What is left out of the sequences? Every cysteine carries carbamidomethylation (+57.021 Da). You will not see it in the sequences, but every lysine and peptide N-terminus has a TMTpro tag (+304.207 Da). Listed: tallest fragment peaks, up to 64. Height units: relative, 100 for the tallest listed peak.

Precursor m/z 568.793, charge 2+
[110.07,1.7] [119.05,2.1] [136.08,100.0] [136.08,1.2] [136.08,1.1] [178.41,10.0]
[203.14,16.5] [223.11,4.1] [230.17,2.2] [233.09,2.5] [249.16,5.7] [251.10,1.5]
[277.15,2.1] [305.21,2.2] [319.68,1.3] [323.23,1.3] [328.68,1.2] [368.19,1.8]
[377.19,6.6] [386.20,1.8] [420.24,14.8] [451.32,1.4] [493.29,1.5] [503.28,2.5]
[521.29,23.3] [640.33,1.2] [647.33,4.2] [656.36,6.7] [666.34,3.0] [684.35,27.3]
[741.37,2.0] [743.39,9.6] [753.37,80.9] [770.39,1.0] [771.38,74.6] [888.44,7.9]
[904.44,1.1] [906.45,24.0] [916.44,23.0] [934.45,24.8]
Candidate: DTYSYLA
Estimated probability: 0.95
Next best: none
Mods: only the fixed ones
Monoisotopic mass: 1135.5722 Da
Protein's organism: Homo sapiens
Observed mass: 1135.571 Da
Stretches of unproven order: L6-A7
Assigned peaks:
136.08,imm Y
203.14,y2+
223.11,internal-YS-CO
233.09,internal-YS-H2O
249.16,internal-YL-CO
251.10,internal-YS
277.15,internal-YL
305.21,whole tag
420.24,b1+
493.29,a2+
503.28,b2-H2O+
521.29,b2+
656.36,a3+
666.34,b3-H2O+
684.35,b3+
743.39,a4+
753.37,b4-H2O+
771.38,b4+
906.45,a5+
916.44,b5-H2O+
934.45,b5+

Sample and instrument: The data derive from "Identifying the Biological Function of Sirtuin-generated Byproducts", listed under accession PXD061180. The sample was prepared from Homo sapiens. Sample details: strain: HCT116; material: cell lysate; extract: soluble fraction after 48-58 °C heat gradient; multiplexed treatments: water control, O-acetyl-ADP-ribose, ADP-ribose, nicotinamide, NAD, AMP (1 mM each). The protease used was trypsin. Fragmentation was carried out by HCD, with Orbitrap Fusion Lumos as the instrument.